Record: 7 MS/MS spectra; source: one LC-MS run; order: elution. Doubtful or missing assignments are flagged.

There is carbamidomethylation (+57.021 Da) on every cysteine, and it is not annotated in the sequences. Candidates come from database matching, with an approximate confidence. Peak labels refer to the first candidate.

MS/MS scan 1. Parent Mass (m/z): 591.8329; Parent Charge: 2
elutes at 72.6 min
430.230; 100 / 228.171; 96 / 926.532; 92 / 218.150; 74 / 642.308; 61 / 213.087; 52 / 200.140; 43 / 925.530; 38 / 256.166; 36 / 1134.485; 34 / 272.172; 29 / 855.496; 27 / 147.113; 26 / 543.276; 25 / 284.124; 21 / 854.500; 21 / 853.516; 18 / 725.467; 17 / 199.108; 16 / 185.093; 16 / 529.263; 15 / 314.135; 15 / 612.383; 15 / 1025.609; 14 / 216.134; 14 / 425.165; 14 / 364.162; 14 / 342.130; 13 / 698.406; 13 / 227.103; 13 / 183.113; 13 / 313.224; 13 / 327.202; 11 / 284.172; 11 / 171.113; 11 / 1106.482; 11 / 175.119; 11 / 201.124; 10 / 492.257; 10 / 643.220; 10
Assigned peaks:
ion	m/z
y1 +R	175.119
y2 +P	272.172
y5 +QLV	612.383
y6 +L	725.467
Possible identities: {"SNQQLQLVPR": "probable"}
Molecular formula: C50H87N17O16 | Monoisotopic mass: 1181.6517 Da | Precursor mass error: -0.4 ppm | Measured neutral mass: 1181.651 Da | Order not fixed by the main ion series: S1-Q4, Q6-V8

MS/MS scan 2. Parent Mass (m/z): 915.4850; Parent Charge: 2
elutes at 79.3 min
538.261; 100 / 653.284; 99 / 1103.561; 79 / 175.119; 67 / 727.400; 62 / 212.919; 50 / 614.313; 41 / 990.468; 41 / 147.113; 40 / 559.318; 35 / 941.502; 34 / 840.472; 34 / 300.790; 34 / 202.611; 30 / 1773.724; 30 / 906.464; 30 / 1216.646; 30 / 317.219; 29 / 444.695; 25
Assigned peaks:
ion	m/z
y1 +K	147.113
y3 +GI	317.219
y5 +NQ	559.318
y9	990.468
y10 +L	1103.561
y11 +I	1216.646
b6	614.313
b7 +I	727.400
b8 +L	840.472
precursor-H2O++	906.464
Possible identities: {"KGGEIEILTNTDNQGIK": "probable"}
Molecular formula: C77H132N22O29 | Monoisotopic mass: 1828.9531 Da | Precursor mass error: +1.3 ppm | Measured neutral mass: 1828.955 Da | Order not fixed by the main ion series: K1-E6, T9-D12, N13-Q14, G15-I16

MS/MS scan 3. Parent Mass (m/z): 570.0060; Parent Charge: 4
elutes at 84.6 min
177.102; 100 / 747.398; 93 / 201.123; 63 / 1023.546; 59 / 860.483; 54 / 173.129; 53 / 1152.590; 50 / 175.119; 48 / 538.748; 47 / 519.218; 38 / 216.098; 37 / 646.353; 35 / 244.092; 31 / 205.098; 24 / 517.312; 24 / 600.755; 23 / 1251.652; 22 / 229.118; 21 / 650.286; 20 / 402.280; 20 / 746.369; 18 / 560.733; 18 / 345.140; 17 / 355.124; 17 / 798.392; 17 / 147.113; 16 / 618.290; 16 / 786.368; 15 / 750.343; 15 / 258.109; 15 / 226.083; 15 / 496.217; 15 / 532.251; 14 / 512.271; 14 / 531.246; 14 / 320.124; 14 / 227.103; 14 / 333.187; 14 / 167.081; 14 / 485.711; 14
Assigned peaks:
ion	m/z
y1 +R	175.119
y3 +GT	333.187
y8++	485.711
y10++ +TE	600.755
y11++ +V	650.286
y13++ +SL	750.343
b2 +GF	205.098
b3 +D	320.124
y11-CH4SO++	618.290
a2	177.102
int FDQQ	519.218
Possible identities: {"GFDQQMASLVTEHM(+15.99)ESHGTR": "probable"}
Molecular formula: C93H145N29O34S2 | Monoisotopic mass: 2275.9950 Da | Precursor mass error: -0.1 ppm | Measured neutral mass: 2275.995 Da | Order not fixed by the main ion series: G1-F2, Q4-A7, S8-L9, T11-E12, H13-H17, G18-T19
Likely interfering peptide: LSQEVEYLTEDVKR, 3+, precursor 570.30. Ions: b2 201.123, y3 402.280, y5 646.353, y6 747.398, y7 860.483, y8 1023.546, y9 1152.590, y10 1251.652

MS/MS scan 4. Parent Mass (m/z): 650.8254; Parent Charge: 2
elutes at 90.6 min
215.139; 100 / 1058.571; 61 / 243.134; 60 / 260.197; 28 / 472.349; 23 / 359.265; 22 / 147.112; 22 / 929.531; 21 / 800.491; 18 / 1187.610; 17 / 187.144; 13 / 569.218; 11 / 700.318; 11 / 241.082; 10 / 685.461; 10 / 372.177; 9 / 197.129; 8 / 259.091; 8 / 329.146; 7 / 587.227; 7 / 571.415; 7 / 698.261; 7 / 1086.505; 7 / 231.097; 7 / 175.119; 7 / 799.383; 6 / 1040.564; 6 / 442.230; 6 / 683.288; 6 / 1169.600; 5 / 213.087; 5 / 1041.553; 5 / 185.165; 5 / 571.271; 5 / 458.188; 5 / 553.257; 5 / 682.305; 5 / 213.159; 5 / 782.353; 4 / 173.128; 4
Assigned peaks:
ion	m/z
y1 +K	147.112
y4 +YQD	553.257
y5 +F	700.318
y9	1086.505
b2 +TL	215.139
y5-H2O	682.305
y5-NH3	683.288
b2-H2O	197.129
a2	187.144
Possible identities: {"TLDSALFYQDK": "probable"}
Molecular formula: C59H89N13O20 | Monoisotopic mass: 1299.6347 Da | Precursor mass error: +1.2 ppm | Measured neutral mass: 1299.636 Da | Order not fixed by the main ion series: T1-L2, D3-L6, Y8-D10

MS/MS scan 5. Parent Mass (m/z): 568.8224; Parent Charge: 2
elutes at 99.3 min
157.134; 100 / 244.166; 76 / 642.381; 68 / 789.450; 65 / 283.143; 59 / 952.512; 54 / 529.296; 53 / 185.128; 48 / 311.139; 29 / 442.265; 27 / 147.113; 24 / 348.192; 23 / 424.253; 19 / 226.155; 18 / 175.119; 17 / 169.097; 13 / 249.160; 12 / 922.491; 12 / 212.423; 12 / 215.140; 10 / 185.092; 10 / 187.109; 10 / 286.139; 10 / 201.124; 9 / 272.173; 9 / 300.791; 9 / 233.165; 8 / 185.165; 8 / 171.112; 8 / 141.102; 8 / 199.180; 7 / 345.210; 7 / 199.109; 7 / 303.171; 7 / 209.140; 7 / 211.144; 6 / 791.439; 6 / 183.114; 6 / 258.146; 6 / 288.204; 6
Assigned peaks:
ion	m/z
y1 +K	147.113
y2 +P	244.166
y3 +T	345.210
y4 +P	442.265
y5 +S	529.296
y6 +I	642.381
y7 +F	789.450
y8 +Y	952.512
b2 +AL	185.128
b3 +Y	348.192
y2-H2O	226.155
y4-H2O	424.253
a2	157.134
int PT-CO	171.112
int IS-H2O	183.114
int SP	185.092
int PT	199.109
int IS	201.124
int YF-CO	283.143
int SPT	286.139
int YF	311.139
Possible identities: {"ALYFISPTPK": "confident"}
Molecular formula: C56H85N11O14 | Monoisotopic mass: 1135.6277 Da | Precursor mass error: +2.2 ppm | Measured neutral mass: 1135.630 Da | Order not fixed by the main ion series: A1-L2

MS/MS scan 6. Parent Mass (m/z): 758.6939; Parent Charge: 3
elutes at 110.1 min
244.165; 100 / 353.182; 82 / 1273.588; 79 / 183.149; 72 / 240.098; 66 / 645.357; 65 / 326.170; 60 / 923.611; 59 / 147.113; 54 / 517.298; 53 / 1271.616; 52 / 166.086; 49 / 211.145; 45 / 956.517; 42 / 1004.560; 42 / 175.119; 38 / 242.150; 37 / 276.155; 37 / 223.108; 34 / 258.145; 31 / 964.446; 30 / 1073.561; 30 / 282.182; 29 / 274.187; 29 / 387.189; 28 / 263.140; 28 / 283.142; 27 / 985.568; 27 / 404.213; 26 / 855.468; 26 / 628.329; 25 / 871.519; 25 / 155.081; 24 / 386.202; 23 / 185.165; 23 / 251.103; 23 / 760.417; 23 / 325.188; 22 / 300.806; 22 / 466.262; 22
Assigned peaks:
ion	m/z
y1 +K	147.113
y2 +E	276.155
y3 +Q	404.213
y4 +I	517.298
y5 +Q	645.357
y7 +LL	871.519
y8 +N	985.568
b2 +YS	251.103
y2-H2O	258.145
y3-H2O	386.202
y3-NH3	387.189
y5-NH3	628.329
a2	223.108
int PID	326.170
Possible identities: {"YSPIDYSDGSGM(+15.99)NLLQIQEK": "probable"}
Molecular formula: C98H152N24O36S | Monoisotopic mass: 2273.0522 Da | Precursor mass error: +3.4 ppm | Measured neutral mass: 2273.060 Da | Order not fixed by the main ion series: Y1-S2, P3-M12

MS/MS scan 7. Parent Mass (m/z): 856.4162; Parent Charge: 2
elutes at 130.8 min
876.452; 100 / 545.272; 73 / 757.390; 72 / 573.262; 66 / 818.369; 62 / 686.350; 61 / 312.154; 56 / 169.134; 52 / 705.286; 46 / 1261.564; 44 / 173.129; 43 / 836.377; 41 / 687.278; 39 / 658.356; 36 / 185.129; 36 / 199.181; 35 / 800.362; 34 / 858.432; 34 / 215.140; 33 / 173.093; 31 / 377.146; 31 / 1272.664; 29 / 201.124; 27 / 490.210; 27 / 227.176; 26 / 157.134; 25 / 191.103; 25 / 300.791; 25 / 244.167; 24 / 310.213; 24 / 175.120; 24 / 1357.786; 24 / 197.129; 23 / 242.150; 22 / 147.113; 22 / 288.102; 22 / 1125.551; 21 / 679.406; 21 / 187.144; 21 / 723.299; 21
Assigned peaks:
ion	m/z
y2 +AT	191.103
y9	876.452
b8	723.299
b9 +L	836.377
b14	1261.564
y2-H2O	173.093
y9-H2O	858.432
b3-H2O	288.102
b8-H2O	705.286
b9-H2O	818.369
int LPV	310.213
int PVD	312.154
int DGGF	377.146
Possible identities: {"SSMTTGSALPVDGGFLAT": "possible"}
Measured neutral mass: 1710.818 Da

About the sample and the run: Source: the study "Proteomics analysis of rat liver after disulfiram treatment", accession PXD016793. This sample is of Rattus norvegicus origin. Recorded for this sample: strain: Sprague-Dawley; material: liver; treatment: none (standard diet alone); dose: 0 mg/kg body weight; medium: standard diet; time: 12 weeks. The protease here was trypsin. Tandem mass spectra were obtained on Q Exactive by means of HCD fragmentation.